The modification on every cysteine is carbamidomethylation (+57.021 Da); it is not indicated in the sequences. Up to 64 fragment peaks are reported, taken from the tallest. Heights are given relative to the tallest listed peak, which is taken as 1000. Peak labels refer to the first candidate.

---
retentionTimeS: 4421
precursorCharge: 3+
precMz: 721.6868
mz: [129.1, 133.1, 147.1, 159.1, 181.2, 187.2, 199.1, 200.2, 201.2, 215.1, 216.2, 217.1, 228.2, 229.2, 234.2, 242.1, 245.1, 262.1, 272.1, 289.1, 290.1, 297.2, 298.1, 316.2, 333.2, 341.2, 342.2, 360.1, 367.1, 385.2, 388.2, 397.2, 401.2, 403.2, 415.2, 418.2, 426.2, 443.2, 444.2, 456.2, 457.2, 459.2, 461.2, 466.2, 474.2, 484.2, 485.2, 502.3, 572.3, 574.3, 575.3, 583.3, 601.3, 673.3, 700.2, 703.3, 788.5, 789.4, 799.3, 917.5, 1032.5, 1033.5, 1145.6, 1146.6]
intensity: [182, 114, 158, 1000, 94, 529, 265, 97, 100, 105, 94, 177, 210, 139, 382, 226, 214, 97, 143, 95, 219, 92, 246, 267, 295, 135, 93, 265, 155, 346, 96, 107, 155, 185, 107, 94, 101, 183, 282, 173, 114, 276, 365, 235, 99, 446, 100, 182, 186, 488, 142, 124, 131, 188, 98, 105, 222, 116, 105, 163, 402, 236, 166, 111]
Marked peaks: 147.1: y1, 234.2: y2, 333.2: y3, 461.2: y4, 574.3: y5, 673.3: y6, 788.5: y7, 917.5: y8, 1032.5: y9, 1145.6: y10, 187.2: b2, 316.2: b3, 403.2: b4, 502.3: b5, 601.3: b6, 129.1: y1-18, 217.1: y2-17, 298.1: b3-18, 385.2: b4-18, 484.2: b5-18, 583.3: b6-18, 159.1: a2, 485.2: b5-18 M+1, 575.3: y5 M+1, 789.4: y7 M+1, 1033.5: y9 M+1, 1146.6: y10 M+1
Best match: SVESVVQCEIDEDVIQVSK
Estimated probability: 99%
Modified residues: only the fixed ones
Molecular formula: C90H151N23O36S
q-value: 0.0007
Source protein: Spermidine synthase (SRM, P19623)
Protein positions: 116-134
Species: Homo sapiens
Precursor neutral mass: 2162.039 Da

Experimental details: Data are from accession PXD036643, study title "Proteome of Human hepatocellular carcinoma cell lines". This one is from Homo sapiens. Proteomic profiling of nine commonly used hepatocellular carcinoma cell lines, with each cell line's digest fractionated by high-pH reversed-phase chromatography into six fractions and analysed by data-dependent LC-MS/MS. The aim is a proteome overview of the cell lines and a spectral library for DIA quantification. The runs here are the six fractions of one replicate of the HCCLM3 cell line. Conditions of this sample: run type: fraction series; strain: HCCLM3; material: cultured cells; health: hepatocellular carcinoma; medium: DMEM with 10% fetal bovine serum; extract: whole-cell lysate tryptic peptides, high-pH reversed-phase fractionated; fraction: 3. Cleaved with trypsin. Mass spectrometer Q Exactive HF, fragmentation HCD. Low-resolution MS/MS; allow 0.5 m/z on fragment masses.